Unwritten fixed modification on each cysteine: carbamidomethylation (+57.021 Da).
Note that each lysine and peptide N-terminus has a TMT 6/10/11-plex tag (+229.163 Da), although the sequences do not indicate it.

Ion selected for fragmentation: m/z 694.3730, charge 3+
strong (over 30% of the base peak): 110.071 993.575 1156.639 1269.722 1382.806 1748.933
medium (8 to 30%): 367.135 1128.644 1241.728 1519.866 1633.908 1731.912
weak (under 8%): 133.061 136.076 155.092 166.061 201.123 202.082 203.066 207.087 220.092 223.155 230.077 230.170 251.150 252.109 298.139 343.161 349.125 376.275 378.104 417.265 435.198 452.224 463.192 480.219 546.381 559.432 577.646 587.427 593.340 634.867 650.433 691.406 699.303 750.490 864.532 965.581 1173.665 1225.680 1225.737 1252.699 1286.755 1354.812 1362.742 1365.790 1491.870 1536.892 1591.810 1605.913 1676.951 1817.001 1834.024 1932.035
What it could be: {"KYNEYLLHNDISN": "near certain, 99%"}
Modifications: only the fixed ones
Formula: C88[13C]8H147N21[15N]2O28
Theoretical neutral mass: 2080.0995 Da
Mass error: -1.1 ppm
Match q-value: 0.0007
Observed mass: 2080.097 Da
Residues whose order the peaks leave open: none
Peak labels:
b6: 1269.722
imm(H): 110.071
b7: 1382.806
b5: 1156.639
b10: 1748.933
b4: 993.575
HND internal: 367.135
a5: 1128.644
a6: 1241.728
b9: 1633.908
b10-NH3: 1731.912
b8: 1519.866
ND internal: 230.077
HN internal: 252.109
a4: 965.581
tag ion: 230.170
y2: 220.092
a7: 1354.812
LHND internal: 480.219
imm(Y): 136.076
y1: 133.061
y2-NH3: 203.066
a8: 1491.870
b3: 864.532
b1: 587.427
LH internal: 251.150
NDI internal: 343.161
IS internal: 201.123
a1: 559.432
y2-H2O: 202.082
b12-NH3: 1932.035
b6-NH3: 1252.699
LH-CO internal: 223.155
b2: 750.490
a9: 1605.913
b7-NH3: 1365.790
y6: 699.303

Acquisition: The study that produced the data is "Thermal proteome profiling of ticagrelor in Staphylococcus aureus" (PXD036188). The biological material was derived from Staphylococcus aureus. Conditions of this sample: tmt mix: ticagrelor doses and temperatures (2D thermal proteome profiling). Enzyme used for proteolysis: trypsin. The peptides were measured on Q Exactive.